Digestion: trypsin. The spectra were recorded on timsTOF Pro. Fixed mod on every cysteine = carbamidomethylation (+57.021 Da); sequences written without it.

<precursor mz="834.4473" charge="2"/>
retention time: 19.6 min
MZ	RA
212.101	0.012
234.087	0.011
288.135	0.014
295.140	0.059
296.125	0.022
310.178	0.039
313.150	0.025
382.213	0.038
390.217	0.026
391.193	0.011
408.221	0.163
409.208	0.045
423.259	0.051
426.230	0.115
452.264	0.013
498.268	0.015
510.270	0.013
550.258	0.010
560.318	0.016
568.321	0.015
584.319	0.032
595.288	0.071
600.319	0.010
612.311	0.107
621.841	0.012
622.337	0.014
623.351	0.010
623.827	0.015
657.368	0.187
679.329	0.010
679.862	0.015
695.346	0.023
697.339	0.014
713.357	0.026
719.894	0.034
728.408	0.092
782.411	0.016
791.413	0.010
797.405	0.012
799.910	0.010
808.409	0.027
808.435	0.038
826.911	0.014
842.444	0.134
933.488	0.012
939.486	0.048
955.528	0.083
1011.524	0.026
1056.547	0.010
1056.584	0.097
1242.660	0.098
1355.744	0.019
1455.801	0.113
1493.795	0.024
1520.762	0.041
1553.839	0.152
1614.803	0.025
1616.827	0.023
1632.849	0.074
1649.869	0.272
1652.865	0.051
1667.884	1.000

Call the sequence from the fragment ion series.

The precursor sits at m/z 834.4473 with charge 2+, so the neutral mass is 1666.880 Da.

y-ion series, C-terminus onward, starting at 19.018 (water plus a proton):
y2 310.178: +291.160 = possibly K + Y (order not shown)
y3 423.259: +113.081 = L/I
y4 560.318: +137.059 = H
y5 657.368: +97.050 = P
y6 728.408: +71.040 = A
y7 842.444: +114.036 = N
y8 955.528: +113.084 = L/I
y9 1056.584: +101.056 = T
y10 1242.660: +186.076 = W
y11 1355.744: +113.084 = L/I
y13 1553.839: +198.095 = possibly P + T (order not shown)
Remainder from the last y ion to MH+: 114.05 = N

For the b series, read from the N-terminus and start from a proton (1.007):
b2 212.101: +211.094 = possibly N + P (order not shown)
b3 313.150: +101.049 = T
b4 426.230: +113.080 = L/I
b5 612.311: +186.081 = W
b6 713.357: +101.046 = T
b 1011.524: +298.167 = a stretch of undetermined residues

Between the cleavages of b 212.101 and y 1553.839, by the precursor mass: 97.05 = P

Together the steps give NPTLWTLNAPHL<gap 291.160>, with each open stretch written as its mass. I and L are not distinguished.

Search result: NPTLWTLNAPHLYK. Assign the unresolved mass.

291.160 Da is YK, whose residues add up to 291.158.
Whole peptide: calculated 1666.883 Da, measured 1666.880.

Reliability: confident, 99%
Fragment annotation:
212.10 b(2)
288.14 int(WT)
295.14 b(3)-H2O
296.13 b(3)-NH3
310.18 y(2)
313.15 b(3)
408.22 b(4)-H2O
409.21 b(4)-NH3
423.26 y(3)
426.23 b(4)
498.27 int(PTLW)
560.32 y(4)
584.32 a(5)
595.29 b(5)-NH3
612.31 b(5)
621.84 y(10)^2+
622.34 y(10)^2+ iso1
657.37 y(5)
679.86 b(12)^2+
695.35 b(6)-H2O
713.36 b(6)
719.89 y(12)-H2O^2+
728.41 y(6)
808.44 b(7)-H2O
842.44 y(7)
955.53 y(8)
1011.52 b(9)
1056.58 y(9)
1242.66 y(10)
1355.74 y(11)
1553.84 y(13)
1667.88 precursor